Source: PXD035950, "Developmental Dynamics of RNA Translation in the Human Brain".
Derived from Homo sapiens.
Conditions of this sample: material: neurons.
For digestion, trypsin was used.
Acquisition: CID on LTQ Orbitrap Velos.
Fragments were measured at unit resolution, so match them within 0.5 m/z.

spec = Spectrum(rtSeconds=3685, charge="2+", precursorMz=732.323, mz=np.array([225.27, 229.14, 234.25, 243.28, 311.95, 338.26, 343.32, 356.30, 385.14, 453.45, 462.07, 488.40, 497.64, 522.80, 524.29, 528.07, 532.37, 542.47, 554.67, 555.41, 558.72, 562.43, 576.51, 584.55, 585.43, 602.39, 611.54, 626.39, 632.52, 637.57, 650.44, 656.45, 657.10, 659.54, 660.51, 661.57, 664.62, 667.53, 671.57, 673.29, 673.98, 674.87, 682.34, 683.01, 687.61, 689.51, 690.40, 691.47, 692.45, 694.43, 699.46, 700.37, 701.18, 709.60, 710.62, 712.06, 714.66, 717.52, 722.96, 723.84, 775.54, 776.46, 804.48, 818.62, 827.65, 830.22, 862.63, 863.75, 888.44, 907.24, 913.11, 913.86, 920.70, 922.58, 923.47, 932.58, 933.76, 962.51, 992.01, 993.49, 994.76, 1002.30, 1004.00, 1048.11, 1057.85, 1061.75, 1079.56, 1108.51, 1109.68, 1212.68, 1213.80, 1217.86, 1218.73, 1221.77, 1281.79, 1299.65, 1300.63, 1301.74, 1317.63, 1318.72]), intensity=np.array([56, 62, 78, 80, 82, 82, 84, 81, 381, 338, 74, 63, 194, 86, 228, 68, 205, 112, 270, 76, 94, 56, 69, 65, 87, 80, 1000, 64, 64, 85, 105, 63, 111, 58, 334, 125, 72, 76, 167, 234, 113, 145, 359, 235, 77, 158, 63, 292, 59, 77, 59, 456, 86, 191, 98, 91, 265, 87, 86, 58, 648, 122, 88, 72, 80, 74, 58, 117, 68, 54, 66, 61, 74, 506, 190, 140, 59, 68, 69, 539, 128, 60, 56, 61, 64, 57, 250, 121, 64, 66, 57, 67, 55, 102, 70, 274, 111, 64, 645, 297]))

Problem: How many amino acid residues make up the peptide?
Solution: Peptide length = 12 residues.

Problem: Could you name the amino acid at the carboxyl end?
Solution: Lysine, written K.

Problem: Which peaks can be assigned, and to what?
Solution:
234.25 y2
385.14 y3
532.37 y4
660.51 y5
775.54 y6
922.58 y7
462.07 y7²⁺
993.49 y8
497.64 y8²⁺
1108.51 y9
1221.77 y10
611.54 y10²⁺
243.28 b2
356.30 b3
542.47 b5
689.51 b6
804.48 b7
932.58 b8
1079.56 b9
1317.63 b11
225.27 b2-H2O
338.26 b3-H2O
453.45 b4-H2O
524.29 b5-H2O
671.57 b6-H2O
1061.75 b9-H2O
1212.68 b10-H2O
1299.65 b11-H2O
661.57 y5 iso1
690.40 b6 iso1
776.46 y6 iso1
923.47 y7 iso1
933.76 b8 iso1
1109.68 y9 iso1
1213.80 b10-H2O iso1
1318.72 b11 iso1

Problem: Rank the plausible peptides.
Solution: EILDAFDKM(ox)C(triox)SK (confidence 90%)

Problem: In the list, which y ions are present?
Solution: y2, y3, y4, y5, y6, y7, y8, y9 and y10.

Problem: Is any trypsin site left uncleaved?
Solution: 1 in total, after K8.

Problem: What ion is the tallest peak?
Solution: m/z: 611.54 | Ion: y10²⁺ | Description: the last 10 residues (LDAFDKMCSK), charge 2+